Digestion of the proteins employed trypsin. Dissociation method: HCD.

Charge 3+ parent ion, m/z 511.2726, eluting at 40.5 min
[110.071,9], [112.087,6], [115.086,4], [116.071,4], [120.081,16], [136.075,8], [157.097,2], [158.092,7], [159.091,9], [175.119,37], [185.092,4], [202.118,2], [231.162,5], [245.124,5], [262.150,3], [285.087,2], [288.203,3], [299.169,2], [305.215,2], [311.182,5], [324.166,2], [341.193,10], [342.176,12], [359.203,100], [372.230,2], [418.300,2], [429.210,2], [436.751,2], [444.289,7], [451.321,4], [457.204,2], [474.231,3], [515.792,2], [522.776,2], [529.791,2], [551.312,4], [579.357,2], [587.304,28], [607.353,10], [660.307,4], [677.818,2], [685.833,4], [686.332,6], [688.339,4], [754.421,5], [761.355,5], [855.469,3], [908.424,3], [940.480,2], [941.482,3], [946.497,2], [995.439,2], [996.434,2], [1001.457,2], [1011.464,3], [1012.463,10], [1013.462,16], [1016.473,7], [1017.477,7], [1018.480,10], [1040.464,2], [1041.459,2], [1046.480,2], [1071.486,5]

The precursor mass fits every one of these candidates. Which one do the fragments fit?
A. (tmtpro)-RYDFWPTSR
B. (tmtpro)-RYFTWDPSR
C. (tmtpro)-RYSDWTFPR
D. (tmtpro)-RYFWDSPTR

(tmtpro)-RYFTWDPSR (B). A count of matched b and y ions gives 5 for A, 12 for B, 4 for C and 5 for D.

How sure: 0.99
Matched peaks: 112.087 -> R-NH3 immonium | 120.081 -> F immonium | 136.075 -> Y immonium | 157.097 -> internal-PS-CO | 158.092 -> y1-NH3 | 159.091 -> W immonium | 175.119 -> y1 | 185.092 -> internal-PS | 231.162 -> b1^2+ | 245.124 -> y2-NH3 | 262.150 -> y2 | 305.215 -> intact tag | 341.193 -> y3-H2O | 342.176 -> y3-NH3 | 359.203 -> y3 | 436.751 -> b4^2+ | 457.204 -> y4-NH3 | 474.231 -> y4 | 529.791 -> b5^2+ | 587.304 -> b6^2+ | 607.353 -> b2-NH3 | 660.307 -> y5 | 754.421 -> b3-NH3 | 761.355 -> y6 | 855.469 -> b4-NH3 | 908.424 -> y7 | 1071.486 -> y8